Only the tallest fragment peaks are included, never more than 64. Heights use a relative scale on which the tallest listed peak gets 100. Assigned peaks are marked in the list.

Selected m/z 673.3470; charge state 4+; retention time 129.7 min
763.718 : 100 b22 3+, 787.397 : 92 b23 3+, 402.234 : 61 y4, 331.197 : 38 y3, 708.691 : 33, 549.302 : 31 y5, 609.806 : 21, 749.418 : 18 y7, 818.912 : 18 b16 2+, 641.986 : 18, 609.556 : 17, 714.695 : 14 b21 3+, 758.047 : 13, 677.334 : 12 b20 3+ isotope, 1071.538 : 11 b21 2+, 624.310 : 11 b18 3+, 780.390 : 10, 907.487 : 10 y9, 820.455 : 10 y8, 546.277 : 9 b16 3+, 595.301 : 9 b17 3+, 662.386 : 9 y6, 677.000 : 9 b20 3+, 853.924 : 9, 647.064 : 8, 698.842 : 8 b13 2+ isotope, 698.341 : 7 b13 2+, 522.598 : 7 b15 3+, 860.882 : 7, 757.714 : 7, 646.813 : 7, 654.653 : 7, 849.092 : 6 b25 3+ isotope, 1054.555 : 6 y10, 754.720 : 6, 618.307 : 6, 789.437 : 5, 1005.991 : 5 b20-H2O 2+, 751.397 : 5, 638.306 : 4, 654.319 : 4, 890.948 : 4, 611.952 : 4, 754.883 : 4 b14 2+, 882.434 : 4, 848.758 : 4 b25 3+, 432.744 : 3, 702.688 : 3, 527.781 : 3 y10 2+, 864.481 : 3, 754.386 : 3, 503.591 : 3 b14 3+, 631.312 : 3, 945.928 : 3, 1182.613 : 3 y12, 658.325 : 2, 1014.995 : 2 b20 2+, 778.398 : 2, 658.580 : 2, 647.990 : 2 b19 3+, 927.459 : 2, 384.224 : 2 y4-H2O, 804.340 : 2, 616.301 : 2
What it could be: {"RPRPSGPDSPYANLGAFSASLFAPSK": "90%"}
Modified residues: none; Calculated monoisotopic mass: 2689.3612 Da; Precursor mass error: -0.9 ppm; Cleavages seen: 12 of 25; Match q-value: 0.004; Observed mass: 2689.359 Da

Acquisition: Taxonomy: Mus musculus. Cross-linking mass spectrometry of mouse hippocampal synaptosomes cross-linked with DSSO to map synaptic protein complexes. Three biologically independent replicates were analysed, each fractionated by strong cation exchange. Sample conditions: material: hippocampal synaptosomes; treatment: DSSO cross-linking. Protease for the digest: trypsin. Instrument and fragmentation method: LTQ Orbitrap, CID.